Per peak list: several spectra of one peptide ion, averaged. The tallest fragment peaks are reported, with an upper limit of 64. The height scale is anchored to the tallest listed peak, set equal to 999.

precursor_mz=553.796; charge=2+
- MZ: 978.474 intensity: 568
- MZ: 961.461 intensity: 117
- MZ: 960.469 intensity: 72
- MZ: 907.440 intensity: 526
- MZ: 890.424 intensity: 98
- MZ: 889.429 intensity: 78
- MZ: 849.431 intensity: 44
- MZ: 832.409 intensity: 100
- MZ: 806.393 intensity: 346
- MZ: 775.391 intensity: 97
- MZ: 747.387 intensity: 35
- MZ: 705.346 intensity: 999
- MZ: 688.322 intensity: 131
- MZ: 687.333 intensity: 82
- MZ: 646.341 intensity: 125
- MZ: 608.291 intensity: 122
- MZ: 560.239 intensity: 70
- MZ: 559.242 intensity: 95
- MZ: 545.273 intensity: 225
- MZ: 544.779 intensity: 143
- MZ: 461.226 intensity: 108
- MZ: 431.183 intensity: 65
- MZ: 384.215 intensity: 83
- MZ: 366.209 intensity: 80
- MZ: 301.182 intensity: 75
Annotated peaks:
y4	461.226
y5	608.291
y6	705.346
y7	806.393
y8	907.440
y9	978.474
b3	301.182
b6	646.341
b7	775.391
b8	832.409
b9	960.469
y6-18	687.333
y6-17	688.322
y8-18	889.429
b4-18	384.215
a7	747.387
p-18^2	544.779
p-17^2	545.273
internal-PFEG	431.183
internal-PFEGQ	559.242
internal-PFEGQ+i	560.239
Best hit: KATTPFEGQK
Posterior probability: 0.99
Next best: none in contention
Mods: none
Molecular formula: C49H79N13O16
Calculated mass: 1105.5768 Da
From protein: Phosphoglucomutase, cytoplasmic 2 (P93805)
Residues: 9-18
Order taken from the database: none

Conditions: Derived from Zea mays. The method of fragmentation was CID.